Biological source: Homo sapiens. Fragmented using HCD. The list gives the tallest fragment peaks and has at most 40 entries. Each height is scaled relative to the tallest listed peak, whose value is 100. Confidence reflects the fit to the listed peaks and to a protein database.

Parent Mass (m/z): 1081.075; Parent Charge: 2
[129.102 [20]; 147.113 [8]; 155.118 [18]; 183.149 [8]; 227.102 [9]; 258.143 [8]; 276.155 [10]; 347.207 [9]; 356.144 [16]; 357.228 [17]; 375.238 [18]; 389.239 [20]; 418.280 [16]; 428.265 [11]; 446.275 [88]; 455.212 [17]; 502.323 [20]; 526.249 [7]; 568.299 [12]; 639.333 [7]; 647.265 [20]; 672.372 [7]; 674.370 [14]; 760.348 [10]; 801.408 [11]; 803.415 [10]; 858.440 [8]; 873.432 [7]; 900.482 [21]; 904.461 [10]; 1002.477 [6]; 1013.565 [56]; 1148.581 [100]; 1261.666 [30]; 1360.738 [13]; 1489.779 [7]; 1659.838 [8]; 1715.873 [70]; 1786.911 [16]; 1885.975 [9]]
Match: KFVAPEEVLPFTEGDILEK
Estimated probability: 99%
Runners-up: none close
Formula: C101H157N21O31
Matched intensity: 89%
Bonds covered: 13 of 18
From protein: Translation initiation factor eIF2B subunit beta (EIF2B2, P49770)
Position in protein: 287-305
Taxon: Homo sapiens
Observed mass: 2160.135 Da
Residues whose order the peaks leave open: K1-V3, P5-E6, P10-F11, G14-D15
Ion assignments:
129.102	y1-H2O
147.113	y1
227.102	int PE
258.143	y2-H2O
276.155	y2
356.144	int PEE
357.228	b3-H2O
375.238	b3
389.239	y3
418.280	a4
428.265	b4-H2O
446.275	b4
455.212	int PEEV
502.323	y4
568.299	int PEEVL
647.265	int PFTEGD
672.372	b6
674.370	y6
801.408	b7
803.415	y7
858.440	y15²⁺
900.482	b8
904.461	y8
1013.565	b9
1148.581	y10
1261.666	y11
1360.738	y12
1489.779	y13
1659.838	b15
1715.873	y15
1786.911	y16